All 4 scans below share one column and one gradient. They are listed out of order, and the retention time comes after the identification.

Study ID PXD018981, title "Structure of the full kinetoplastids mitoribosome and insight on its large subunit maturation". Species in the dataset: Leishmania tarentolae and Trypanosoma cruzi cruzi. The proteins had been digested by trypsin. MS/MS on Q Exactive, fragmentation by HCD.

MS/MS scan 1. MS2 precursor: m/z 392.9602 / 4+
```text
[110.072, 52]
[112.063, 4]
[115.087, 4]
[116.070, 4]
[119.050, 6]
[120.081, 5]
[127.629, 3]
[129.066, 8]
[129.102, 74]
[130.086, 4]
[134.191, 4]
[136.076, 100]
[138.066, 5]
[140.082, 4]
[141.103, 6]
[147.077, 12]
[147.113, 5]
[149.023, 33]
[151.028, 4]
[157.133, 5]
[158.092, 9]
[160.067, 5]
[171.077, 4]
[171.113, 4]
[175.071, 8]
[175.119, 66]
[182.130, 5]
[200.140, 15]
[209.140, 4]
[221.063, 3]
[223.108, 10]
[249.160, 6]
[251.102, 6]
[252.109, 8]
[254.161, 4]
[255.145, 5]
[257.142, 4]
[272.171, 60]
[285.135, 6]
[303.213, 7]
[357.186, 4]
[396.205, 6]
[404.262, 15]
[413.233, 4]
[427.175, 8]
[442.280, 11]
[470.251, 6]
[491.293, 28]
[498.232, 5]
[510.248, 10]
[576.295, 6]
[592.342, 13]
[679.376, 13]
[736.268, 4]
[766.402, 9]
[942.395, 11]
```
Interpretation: KFHNLYSSTSTKR
Estimated confidence: secure
Peaks accounted for: 175.119 [y1+], 303.213 [y2+], 404.262 [y3+], 491.293 [y4+], 592.342 [y5+], 679.376 [y6+], 766.402 [y7+], 413.233 [b3+], 158.092 [y1-NH3+], 396.205 [b3-NH3+], 510.248 [b4-NH3+], 147.077 [int(SS-CO)], 175.071 [int(SS)], 223.108 [int(YS-CO)], 251.102 [int(YS)], 252.109 [int(HN)], 257.142 [int(FH-CO)], 285.135 [int(FH)], 110.072 [immonium H], 120.081 [immonium F], 136.076 [immonium Y]
Eluted at 39.5 min

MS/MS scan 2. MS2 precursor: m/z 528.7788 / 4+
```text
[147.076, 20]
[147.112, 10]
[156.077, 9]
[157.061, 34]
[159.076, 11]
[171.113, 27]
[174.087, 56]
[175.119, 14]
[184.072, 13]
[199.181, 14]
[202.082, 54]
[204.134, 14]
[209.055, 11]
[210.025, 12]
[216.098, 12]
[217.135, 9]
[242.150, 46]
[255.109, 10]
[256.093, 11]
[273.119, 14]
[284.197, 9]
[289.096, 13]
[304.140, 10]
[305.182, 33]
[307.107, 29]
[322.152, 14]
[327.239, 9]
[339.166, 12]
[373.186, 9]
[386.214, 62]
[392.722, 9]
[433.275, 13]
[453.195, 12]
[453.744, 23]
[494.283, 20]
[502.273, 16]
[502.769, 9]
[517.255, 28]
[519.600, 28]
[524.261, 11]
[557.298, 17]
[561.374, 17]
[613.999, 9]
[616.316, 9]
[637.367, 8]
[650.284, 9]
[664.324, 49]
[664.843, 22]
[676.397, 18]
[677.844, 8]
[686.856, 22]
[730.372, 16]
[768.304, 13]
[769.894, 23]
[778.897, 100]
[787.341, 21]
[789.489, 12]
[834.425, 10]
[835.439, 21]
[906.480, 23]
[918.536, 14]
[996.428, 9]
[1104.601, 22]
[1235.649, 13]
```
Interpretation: NSAGLLPSHMWEIDKKTGK
Estimated confidence: secure
Peaks accounted for: 147.112 [y1+], 204.134 [y2+], 305.182 [y3+], 433.275 [y4+], 561.374 [y5+], 676.397 [y6+], 789.489 [y7+], 918.536 [y8+], 1104.601 [y9+], 1235.649 [y10+], 686.856 [y11++], 730.372 [y12++], 778.897 [y13++], 519.600 [y13+++], 835.439 [y14++], 557.298 [y14+++], 613.999 [y16+++], 202.082 [b2+], 273.119 [b3+], 677.844 [y11-H2O++], 769.894 [y13-H2O++], 184.072 [b2-H2O+], 255.109 [b3-H2O+], 256.093 [b3-NH3+], 174.087 [a2+], 159.076 [int(SA)], 171.113 [int(GL)], 216.098 [int(SAG)], 242.150 [int(AGL)], 284.197 [int(GLL)], 304.140 [int(PSH-H2O)], 322.152 [int(PSH)], 453.195 [int(PSHM)]
Likely also present: KGMMAMHPPGKDGIFMPNR (4+), giving 175.119 [y1+], 386.214 [y3+], 517.255 [y4+], 650.284 [b6+], 664.324 [y5+], 787.341 [b7+], 834.425 [y7+]
Eluted at 86.9 min

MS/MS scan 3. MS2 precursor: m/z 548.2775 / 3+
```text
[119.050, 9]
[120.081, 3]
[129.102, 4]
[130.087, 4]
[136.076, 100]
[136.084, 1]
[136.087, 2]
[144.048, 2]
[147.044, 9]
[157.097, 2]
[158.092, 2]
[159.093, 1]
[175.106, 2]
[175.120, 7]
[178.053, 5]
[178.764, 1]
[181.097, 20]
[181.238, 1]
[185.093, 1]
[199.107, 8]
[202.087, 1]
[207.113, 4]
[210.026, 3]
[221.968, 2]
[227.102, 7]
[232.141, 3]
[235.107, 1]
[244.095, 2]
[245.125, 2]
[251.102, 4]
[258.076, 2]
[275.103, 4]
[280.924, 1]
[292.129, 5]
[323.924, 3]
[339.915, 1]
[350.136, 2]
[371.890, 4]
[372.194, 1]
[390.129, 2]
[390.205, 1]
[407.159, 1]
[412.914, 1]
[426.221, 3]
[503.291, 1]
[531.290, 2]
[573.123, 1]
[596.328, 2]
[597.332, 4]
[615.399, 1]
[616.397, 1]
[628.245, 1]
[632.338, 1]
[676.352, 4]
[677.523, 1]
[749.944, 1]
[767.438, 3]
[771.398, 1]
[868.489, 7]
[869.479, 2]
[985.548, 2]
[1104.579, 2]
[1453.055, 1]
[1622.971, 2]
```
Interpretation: YQDYATLRELQSR
Estimated confidence: secure
Peaks accounted for: 175.120 [y1+], 390.205 [y3+], 503.291 [y4+], 632.338 [y5+], 676.352 [y11++], 292.129 [b2+], 407.159 [b3+], 158.092 [y1-NH3+], 245.125 [y2-NH3+], 372.194 [y3-H2O+], 771.398 [y6-NH3+], 985.548 [y8-NH3+], 275.103 [b2-NH3+], 390.129 [b3-NH3+], 207.113 [int(YA-CO)], 235.107 [int(YA)], 244.095 [int(QD)], 350.136 [int(DYA)], 136.076 [immonium Y]
Eluted at 85.1 min

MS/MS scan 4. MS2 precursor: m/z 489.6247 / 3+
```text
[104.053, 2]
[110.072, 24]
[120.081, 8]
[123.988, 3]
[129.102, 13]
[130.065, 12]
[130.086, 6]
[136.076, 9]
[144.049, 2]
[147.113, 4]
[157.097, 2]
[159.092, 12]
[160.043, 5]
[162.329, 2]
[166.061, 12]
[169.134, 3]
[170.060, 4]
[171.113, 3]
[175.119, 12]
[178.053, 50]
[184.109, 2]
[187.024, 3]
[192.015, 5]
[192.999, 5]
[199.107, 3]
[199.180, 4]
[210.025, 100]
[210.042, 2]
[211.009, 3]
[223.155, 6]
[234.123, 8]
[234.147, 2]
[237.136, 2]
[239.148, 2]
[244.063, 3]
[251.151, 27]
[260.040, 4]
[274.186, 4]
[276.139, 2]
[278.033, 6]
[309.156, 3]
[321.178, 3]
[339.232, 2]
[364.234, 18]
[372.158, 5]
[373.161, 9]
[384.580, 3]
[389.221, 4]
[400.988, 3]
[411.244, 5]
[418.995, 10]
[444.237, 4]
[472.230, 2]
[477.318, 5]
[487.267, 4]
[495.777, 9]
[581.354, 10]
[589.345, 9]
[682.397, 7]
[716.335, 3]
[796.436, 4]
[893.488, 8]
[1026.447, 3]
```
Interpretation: LHLIPPNTGLHVR
Estimated confidence: secure
Peaks accounted for: 175.119 [y1+], 274.186 [y2+], 411.244 [y3+], 581.354 [y5+], 682.397 [y6+], 796.436 [y7+], 893.488 [y8+], 495.777 [y9++], 251.151 [b2+], 364.234 [b3+], 477.318 [b4+], 487.267 [y9-NH3++], 223.155 [a2+], 309.156 [int(PPN)], 110.072 [immonium H]
Eluted at 82.1 min